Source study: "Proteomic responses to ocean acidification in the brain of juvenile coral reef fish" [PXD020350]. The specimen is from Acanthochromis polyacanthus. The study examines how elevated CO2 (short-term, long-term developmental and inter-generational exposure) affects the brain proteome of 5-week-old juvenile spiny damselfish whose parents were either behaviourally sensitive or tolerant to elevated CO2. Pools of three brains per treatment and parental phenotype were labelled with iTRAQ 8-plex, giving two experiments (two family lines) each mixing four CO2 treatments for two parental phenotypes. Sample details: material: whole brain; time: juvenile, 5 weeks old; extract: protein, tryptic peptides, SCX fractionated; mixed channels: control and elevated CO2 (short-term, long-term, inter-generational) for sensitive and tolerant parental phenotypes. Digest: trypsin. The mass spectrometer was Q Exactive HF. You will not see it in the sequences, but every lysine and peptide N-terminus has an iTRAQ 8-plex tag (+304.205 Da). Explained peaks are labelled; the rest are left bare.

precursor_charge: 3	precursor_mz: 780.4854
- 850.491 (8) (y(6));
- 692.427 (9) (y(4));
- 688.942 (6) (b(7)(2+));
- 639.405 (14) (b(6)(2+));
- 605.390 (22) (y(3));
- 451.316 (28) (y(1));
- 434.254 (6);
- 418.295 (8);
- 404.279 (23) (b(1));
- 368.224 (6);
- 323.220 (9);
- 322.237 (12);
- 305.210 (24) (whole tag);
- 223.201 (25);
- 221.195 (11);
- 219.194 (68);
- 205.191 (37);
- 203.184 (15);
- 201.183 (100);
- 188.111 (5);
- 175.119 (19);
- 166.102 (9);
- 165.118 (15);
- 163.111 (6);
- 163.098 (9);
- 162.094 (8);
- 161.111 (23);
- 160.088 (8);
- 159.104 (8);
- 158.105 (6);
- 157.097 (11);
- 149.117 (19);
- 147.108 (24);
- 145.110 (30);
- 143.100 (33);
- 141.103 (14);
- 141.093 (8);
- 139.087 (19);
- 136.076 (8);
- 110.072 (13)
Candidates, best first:
1. VLNKVDVLSASPGK - secure
PTMs: only the fixed ones
Chemical formula: C84[13C]21H183N26[15N]3O29
Calculated monoisotopic mass: 2338.4352 Da
Error: -0.4 ppm
Explained intensity: 19%
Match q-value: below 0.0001
Species: Acanthochromis polyacanthus
Residues whose order the peaks leave open: L2-D6, S9-A10, P12-G13